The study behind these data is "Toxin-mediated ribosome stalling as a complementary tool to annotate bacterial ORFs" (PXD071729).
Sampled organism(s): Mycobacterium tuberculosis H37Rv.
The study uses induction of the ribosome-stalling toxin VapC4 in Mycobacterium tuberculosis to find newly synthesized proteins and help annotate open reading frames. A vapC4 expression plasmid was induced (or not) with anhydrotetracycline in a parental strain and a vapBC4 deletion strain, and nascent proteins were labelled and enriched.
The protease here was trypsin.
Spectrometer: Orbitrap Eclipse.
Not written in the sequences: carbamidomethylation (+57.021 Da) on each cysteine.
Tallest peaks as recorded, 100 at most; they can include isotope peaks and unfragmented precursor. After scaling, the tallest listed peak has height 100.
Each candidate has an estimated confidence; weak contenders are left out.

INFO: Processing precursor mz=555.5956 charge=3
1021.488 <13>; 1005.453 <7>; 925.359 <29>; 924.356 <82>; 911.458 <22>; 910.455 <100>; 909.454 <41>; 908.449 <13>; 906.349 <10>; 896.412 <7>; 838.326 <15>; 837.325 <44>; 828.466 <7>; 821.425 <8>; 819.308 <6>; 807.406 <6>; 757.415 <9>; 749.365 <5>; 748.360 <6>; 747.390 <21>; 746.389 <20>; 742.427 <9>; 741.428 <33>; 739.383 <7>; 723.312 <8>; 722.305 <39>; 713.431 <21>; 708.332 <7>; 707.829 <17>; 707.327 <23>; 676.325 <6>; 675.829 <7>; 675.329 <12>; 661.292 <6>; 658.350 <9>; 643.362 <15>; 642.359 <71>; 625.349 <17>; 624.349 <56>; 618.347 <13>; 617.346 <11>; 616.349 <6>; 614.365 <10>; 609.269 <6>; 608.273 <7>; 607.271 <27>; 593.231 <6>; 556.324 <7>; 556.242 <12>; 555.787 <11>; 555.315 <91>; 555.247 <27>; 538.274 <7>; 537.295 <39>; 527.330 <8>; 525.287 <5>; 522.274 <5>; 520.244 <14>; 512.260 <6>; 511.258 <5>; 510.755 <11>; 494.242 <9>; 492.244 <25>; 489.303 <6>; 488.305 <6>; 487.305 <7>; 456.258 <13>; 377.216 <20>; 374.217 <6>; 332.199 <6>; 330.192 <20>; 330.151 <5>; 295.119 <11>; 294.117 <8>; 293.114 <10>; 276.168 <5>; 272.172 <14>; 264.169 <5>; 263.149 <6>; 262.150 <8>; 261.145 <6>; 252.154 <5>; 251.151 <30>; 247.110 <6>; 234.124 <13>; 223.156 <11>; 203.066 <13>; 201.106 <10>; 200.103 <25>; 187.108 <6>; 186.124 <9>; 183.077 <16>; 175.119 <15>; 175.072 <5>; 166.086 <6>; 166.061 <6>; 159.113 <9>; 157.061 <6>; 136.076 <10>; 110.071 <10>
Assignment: LRDAVSVSDDDDTTR
Probability: 99%
Chemical formula: C65H109N21O30
Calculated mass: 1663.7649 Da
Explained intensity: 37%
Organism: Mycobacterium tuberculosis
Neutral mass: 1663.765 Da
Residues whose order the peaks leave open: L1-A4, V5-S6
Annotation:
m/z 175.119: y1
m/z 276.168: y2
m/z 377.216: y3
m/z 456.258: b4
m/z 492.244: y4
m/z 607.271: y5
m/z 608.273: y5 isotope
m/z 614.365: a6
m/z 624.349: b6-H2O
m/z 625.349: b6-H2O isotope
m/z 642.359: b6
m/z 643.362: b6 isotope
m/z 713.431: a7
m/z 722.305: y6
m/z 723.312: y6 isotope
m/z 741.428: b7
m/z 742.427: b7 isotope
m/z 819.308: y7-H2O
m/z 828.466: b8
m/z 837.325: y7
m/z 838.326: y7 isotope
m/z 906.349: y8-H2O
m/z 924.356: y8
m/z 925.359: y8 isotope